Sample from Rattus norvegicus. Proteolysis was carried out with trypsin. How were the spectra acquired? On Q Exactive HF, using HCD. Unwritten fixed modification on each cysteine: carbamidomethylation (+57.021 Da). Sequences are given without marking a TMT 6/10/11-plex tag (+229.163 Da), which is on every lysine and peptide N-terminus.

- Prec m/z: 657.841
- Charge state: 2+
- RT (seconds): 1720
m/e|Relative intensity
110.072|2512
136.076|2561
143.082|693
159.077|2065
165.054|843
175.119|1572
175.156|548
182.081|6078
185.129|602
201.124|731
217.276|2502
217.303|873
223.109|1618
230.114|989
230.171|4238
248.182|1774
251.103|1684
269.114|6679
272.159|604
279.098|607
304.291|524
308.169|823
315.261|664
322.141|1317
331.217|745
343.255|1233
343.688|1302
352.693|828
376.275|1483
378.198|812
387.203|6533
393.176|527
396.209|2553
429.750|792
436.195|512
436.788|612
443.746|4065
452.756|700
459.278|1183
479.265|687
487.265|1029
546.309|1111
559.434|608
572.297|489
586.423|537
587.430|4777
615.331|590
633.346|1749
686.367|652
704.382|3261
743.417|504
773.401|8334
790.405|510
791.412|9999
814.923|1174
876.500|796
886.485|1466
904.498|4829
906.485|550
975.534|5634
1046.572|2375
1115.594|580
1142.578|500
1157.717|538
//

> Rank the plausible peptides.
TQSSASLAASY
Match probability: 99%
Alternative assignments: nothing close

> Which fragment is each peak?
[(136.076, "imm. Y"), (143.082, "int(AA)"), (159.077, "int(SA)"), (182.081, "y1+"), (185.129, "int(LA)"), (201.124, "int(SL)"), (230.114, "int(AAS)"), (230.171, "cleaved tag"), (251.103, "y2-H2O+"), (269.114, "y2+"), (272.159, "int(ASL)"), (322.141, "y3-H2O+"), (331.217, "b1+"), (393.176, "y4-H2O+"), (459.278, "b2+"), (546.309, "b3+"), (615.331, "b4-H2O+"), (633.346, "b4+"), (686.367, "b5-H2O+"), (704.382, "b5+"), (773.401, "b6-H2O+"), (791.412, "b6+"), (876.500, "a7+"), (886.485, "b7-H2O+"), (904.498, "b7+"), (975.534, "b8+"), (1046.572, "b9+"), (1115.594, "b10-H2O+")]